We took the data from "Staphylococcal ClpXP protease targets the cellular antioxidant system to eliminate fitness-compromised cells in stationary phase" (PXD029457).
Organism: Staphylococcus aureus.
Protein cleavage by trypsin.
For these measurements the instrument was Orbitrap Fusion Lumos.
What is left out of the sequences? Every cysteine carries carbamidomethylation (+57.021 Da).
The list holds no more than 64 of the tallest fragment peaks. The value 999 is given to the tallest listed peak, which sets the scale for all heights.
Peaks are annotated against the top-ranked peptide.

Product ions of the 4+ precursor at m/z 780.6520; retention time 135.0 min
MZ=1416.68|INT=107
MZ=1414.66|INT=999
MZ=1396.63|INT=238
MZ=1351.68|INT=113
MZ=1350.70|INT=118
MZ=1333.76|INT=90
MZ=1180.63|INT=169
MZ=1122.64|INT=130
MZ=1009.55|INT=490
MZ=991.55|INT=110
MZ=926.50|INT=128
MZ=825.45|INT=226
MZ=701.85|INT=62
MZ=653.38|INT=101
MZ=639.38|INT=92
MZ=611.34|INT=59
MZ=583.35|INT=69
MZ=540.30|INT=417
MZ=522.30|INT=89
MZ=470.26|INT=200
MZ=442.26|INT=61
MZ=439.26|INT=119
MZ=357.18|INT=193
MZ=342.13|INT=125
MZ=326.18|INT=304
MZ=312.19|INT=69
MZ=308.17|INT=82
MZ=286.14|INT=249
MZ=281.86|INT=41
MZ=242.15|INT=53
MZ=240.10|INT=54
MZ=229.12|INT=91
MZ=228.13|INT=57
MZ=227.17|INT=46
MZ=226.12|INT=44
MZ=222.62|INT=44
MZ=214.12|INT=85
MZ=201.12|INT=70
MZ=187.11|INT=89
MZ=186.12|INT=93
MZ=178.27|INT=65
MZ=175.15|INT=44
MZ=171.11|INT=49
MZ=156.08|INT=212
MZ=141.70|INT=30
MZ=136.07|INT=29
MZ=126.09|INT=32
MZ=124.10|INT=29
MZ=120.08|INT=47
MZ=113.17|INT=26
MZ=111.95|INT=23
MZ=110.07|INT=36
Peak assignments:
y1 +H: 156.08
y2 +K(+42.01): 326.18
y3 +I: 439.26
y5 +SL: 639.38
y7 +GE: 825.45
y8 +T: 926.50
y12: 1414.66
b2 +LG: 171.11
b3 +D: 286.14
b5 +LA: 470.26
b10: 1009.55
b11 +L: 1122.64
y2-H2O: 308.17
y12-H2O: 1396.63
b10-H2O: 991.55
a5: 442.26
NV-CO internal: 186.12
SL internal: 201.12
NV internal: 214.12
QP internal: 226.12
LL internal: 227.17
LN internal: 228.13
DL internal: 229.12
PTL internal: 312.19
PED internal: 342.13
VEQ internal: 357.18
PTLLD internal: 540.30
PTLLDL internal: 653.38
imm(H): 110.07
imm(K(ac)-NH3): 126.09
Best match: LGDLAPTLLDLLNVEQPEDM(+15.99)TGESLIK(+42.01)H (0.40)
Observed mass: 3118.579 Da